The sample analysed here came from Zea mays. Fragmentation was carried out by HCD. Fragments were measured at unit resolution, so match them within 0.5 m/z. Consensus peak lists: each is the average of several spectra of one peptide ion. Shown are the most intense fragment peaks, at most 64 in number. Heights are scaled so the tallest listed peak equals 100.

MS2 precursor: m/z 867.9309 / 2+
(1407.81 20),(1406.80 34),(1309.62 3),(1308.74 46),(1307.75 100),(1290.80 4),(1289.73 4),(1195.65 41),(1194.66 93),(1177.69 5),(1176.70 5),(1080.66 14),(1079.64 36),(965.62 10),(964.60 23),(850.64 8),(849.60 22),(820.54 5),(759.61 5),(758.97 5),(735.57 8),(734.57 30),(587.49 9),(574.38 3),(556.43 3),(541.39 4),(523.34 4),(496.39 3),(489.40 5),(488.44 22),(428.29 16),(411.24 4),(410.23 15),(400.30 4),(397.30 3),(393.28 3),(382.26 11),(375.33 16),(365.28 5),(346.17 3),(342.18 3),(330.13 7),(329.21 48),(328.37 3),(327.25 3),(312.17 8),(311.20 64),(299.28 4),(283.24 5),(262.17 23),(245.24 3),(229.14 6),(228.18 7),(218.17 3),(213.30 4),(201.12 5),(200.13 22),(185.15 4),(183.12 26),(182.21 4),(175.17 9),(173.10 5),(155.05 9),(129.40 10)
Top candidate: EAQVLDDDDFVLISR [99%]
PTMs: none
Calculated monoisotopic mass: 1733.8472 Da
Explained intensity: 82%
Bonds covered: 12 of 14
Fragment annotation: 175.17 is y(1); 262.17 is y(2); 375.33 is y(3); 488.44 is y(4); 587.49 is y(5); 734.57 is y(6); 849.60 is y(7); 964.60 is y(8); 1079.64 is y(9); 1194.66 is y(10); 1307.75 is y(11); 1406.80 is y(12); 329.21 is b(3); 428.29 is b(4); 541.39 is b(5); 245.24 is y(2)-NH3; 1176.70 is y(10)-H2O; 1177.69 is y(10)-NH3; 1289.73 is y(11)-H2O; 758.97 is y(13)-H2O^2; 183.12 is b(2)-H2O; 311.20 is b(3)-H2O; 410.23 is b(4)-H2O; 523.34 is b(5)-H2O; 173.10 is a(2); 400.30 is a(4); 489.40 is y(4) M+1; 735.57 is y(6) M+1; 850.64 is y(7) M+1; 965.62 is y(8) M+1; 1080.66 is y(9) M+1; 1195.65 is y(10) M+1; 1308.74 is y(11) M+1; 1407.81 is y(12) M+1